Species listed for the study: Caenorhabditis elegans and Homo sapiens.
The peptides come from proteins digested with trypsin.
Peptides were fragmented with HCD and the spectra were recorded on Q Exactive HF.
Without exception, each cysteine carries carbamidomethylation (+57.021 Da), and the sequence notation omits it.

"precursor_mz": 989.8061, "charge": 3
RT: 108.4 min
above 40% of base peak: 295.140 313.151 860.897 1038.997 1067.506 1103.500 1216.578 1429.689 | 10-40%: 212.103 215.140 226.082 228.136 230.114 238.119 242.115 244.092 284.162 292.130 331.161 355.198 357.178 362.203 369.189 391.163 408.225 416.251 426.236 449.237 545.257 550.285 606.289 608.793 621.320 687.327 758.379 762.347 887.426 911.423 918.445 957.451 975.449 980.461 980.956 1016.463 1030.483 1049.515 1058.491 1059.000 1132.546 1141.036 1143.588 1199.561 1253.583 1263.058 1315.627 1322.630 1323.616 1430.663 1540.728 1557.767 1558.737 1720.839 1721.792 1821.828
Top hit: AASTINEFGPGTTYQNVISEEHATSSQK [99%]
Calculated mass: 2966.3894 Da | Share of listed intensity explained: 77% | Bonds covered: 19 of 27 | Species: Caenorhabditis elegans | Order not shown by the fragments: A1-S3, I5-E7, P10-T12, S26-K28
Fragment ions:
ion	m/z
y(10)	1103.500
y(11)	1216.578
b(4)-H2O	313.151
y(19)++	1038.997
y(20)++	1067.506
y(15)++	860.897
y(13)	1429.689
y(7)	758.379
y(5)	550.285
y(6)	621.320
NE internal	244.092
y(4)	449.237
y(12)	1315.627
y(8)	887.426
y(14)	1557.767
y(15)	1720.839
y(21)++	1141.036
y(3)	362.203
b(3)-H2O	212.103
y(20)-NH3++	1059.000
b(5)-H2O	426.236
y(9)	1016.463
y(16)	1821.828
y(19)-NH3++	1030.483
b(7)	687.327
IN internal	228.136
b(4)	331.161
y(14)-NH3	1540.728
y(20)-H2O++	1058.491
y(16)++	911.423
NEF internal	391.163
TI internal	215.140
b(3)	230.114
INE internal	357.178
NE-H2O internal	226.082
y(21)-NH3++	1132.546
y(11)++	608.793
YQ internal	292.130
y(23)-H2O++	1253.583
y(11)-NH3	1199.561